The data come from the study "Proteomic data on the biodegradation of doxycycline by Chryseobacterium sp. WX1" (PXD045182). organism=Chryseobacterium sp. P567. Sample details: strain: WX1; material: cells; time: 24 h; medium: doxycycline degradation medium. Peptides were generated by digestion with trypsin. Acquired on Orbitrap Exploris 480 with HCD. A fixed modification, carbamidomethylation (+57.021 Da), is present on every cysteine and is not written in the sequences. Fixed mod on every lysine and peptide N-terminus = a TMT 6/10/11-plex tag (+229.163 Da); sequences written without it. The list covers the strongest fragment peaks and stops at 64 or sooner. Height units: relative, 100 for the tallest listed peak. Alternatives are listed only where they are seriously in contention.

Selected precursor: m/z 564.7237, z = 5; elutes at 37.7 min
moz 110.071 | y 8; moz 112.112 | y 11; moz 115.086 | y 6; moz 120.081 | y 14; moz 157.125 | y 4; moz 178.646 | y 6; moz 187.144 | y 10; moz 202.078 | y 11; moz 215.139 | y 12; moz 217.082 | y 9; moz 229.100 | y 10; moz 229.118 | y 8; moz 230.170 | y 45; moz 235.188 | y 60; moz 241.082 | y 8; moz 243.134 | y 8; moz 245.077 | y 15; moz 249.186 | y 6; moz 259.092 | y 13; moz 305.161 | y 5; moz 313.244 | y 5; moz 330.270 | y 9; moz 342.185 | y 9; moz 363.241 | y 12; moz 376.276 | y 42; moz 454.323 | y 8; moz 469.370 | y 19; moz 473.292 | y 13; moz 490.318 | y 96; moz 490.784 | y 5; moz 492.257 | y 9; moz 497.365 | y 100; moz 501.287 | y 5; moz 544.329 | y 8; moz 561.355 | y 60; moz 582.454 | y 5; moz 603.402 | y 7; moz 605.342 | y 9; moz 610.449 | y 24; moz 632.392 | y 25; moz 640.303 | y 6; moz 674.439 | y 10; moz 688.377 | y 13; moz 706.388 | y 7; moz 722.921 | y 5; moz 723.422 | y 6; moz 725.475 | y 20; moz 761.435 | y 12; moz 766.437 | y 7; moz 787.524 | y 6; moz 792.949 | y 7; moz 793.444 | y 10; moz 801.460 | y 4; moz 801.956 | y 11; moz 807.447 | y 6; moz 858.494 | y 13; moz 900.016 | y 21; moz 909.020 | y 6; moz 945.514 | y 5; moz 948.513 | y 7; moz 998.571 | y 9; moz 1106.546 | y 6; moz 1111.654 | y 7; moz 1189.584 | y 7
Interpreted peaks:
- 376.276: y1
- 706.388: y4
- 490.318: b2
- 807.447: b5
- 801.956: b9++
- 858.494: b10++
- 473.292: y2-NH3
- 688.377: y4-H2O
- 801.460: y5-H2O
- 998.571: y13-NH3++
- 792.949: b9-H2O++
- 793.444: b9-NH3++
- 120.081: imm. F
- 230.170: tag ion
Candidates, best first:
1. LFTSEYQFKIIDGLSENK	0.60
Measured neutral mass: 2818.582 Da